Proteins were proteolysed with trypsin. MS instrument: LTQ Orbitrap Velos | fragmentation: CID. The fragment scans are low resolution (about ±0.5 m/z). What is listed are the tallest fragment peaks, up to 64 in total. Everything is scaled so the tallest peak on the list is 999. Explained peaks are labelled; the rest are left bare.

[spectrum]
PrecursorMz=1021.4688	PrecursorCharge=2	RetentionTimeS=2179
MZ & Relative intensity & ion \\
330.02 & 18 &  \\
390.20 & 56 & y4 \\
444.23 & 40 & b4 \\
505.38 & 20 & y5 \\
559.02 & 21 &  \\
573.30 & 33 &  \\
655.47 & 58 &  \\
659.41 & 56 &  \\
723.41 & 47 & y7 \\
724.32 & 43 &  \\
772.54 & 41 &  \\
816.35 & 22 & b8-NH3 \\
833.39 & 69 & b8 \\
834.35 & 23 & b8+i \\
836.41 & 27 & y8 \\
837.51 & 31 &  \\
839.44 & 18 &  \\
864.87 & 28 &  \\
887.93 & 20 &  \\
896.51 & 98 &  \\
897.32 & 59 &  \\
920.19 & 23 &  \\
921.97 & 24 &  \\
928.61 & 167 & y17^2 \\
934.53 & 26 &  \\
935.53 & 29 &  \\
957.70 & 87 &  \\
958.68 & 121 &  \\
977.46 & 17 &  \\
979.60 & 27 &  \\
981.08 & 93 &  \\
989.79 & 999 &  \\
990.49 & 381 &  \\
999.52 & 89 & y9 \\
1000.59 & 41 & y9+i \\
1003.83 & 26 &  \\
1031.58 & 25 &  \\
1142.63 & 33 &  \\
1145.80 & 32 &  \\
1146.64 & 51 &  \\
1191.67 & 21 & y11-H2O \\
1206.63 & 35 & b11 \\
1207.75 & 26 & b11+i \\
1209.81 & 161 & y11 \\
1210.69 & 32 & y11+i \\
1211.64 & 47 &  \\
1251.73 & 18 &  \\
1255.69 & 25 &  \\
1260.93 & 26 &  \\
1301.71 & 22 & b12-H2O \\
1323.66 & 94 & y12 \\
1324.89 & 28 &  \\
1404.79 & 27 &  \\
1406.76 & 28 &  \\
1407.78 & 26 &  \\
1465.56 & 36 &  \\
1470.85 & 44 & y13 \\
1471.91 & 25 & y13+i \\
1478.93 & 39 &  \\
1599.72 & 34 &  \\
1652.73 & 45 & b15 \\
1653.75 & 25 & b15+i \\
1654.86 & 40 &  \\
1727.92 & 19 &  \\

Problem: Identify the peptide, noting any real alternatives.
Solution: ADKEGAM[+15.9949]NPIYIM[+15.9949]ADSGAR
Probability correct: 99%
Runners-up: none

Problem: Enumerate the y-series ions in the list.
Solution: y4, y5, y7, y8, y9, y11, y12, y13 and y17.